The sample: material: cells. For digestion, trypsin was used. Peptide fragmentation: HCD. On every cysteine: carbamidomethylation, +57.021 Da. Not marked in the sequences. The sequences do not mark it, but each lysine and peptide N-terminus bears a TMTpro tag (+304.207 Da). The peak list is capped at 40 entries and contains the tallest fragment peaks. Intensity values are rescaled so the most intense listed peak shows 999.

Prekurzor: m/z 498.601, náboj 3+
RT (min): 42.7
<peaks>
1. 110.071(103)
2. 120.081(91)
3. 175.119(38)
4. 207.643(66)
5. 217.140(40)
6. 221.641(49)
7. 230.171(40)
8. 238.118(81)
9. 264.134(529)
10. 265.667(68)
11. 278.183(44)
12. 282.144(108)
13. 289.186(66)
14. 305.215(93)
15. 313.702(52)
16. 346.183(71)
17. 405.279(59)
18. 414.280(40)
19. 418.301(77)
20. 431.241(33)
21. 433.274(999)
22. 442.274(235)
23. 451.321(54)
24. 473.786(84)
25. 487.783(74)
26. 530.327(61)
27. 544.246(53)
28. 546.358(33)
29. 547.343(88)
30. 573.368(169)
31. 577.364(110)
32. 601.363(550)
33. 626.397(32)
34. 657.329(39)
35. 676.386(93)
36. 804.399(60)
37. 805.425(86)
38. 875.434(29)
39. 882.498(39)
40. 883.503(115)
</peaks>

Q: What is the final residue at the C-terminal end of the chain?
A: Residue: arginine (R).

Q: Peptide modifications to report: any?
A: Yes, oxidation on M6.

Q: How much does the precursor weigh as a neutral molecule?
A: A neutral mass of 1492.781 Da follows from (m/z − 1.00728) × 3.

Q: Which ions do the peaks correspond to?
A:
immonium H	110.071
immonium F	120.081
y1	175.119
b1(2+)	221.641
b2(2+)	278.183
whole tag	305.215
b3(2+)	313.702
y3	346.183
a1	414.280
b1	442.274
y5-CH4SO	544.246
b3	626.397
y6-CH4SO	657.329
y7-CH4SO	804.399
y8-CH4SO	875.434

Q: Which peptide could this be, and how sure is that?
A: HIAFIM[+15.9949]DGNR (confidence 98%)

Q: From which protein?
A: Dehydrodolichyl diphosphate synthase complex subunit DHDDS (DHDDS, Q86SQ9), residues 28 to 37.

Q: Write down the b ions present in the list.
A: b1, b2 and b3.